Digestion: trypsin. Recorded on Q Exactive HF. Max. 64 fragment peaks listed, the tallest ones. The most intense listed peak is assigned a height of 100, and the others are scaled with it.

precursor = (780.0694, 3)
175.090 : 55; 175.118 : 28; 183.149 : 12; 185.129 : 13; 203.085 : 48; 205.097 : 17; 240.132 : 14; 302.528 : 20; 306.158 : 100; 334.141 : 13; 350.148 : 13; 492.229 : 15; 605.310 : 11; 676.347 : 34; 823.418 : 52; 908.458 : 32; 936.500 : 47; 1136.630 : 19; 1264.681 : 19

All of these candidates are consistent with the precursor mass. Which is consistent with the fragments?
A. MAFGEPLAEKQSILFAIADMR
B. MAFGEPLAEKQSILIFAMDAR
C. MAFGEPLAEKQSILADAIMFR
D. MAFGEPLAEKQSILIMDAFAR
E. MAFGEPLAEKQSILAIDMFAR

The answer is A.

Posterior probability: 0.99
Identified fragments: 175.090: a2 | 175.118: y1 | 185.129: int. LA | 203.085: b2 | 205.097: int. FG | 306.158: y2 | 334.141: int. FGE | 350.148: b3 | 492.229: y4 | 605.310: y5 | 676.347: y6 | 823.418: y7 | 936.500: y8 | 1136.630: y10 | 1264.681: y11